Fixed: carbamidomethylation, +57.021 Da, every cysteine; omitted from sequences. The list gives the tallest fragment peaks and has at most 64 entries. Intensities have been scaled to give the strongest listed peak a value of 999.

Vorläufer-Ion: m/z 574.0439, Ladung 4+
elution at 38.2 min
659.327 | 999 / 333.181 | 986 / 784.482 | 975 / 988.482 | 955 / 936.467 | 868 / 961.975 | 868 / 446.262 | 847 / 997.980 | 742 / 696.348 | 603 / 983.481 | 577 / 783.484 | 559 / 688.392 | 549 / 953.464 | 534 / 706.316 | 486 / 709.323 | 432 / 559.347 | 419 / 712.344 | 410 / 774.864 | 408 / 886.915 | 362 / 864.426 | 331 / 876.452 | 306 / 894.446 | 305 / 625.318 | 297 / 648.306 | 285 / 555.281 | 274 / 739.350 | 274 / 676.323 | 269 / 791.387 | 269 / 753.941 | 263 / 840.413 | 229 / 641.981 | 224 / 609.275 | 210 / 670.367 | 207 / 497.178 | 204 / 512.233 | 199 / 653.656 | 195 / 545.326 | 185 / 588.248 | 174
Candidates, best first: {"VGVAGVMSHISTGGGASLELLEGK with an aluminium ion in place of three protons (+23.958 Da); the site is not settled": "40%"}
Precursor neutral mass: 2292.146 Da
Annotation: 333.181 y3, 446.262 y4, 559.347 y5, 712.344 y6, 840.413 y17 2+, 894.446 y8-H2O

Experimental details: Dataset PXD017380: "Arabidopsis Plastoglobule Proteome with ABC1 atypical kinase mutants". Organism: Arabidopsis thaliana. Experimental condition: strain: Col-0; time: 2.5 weeks growth; medium: soil, 16 hour photoperiod. Protease used: trypsin. Instrument of acquisition: Q Exactive.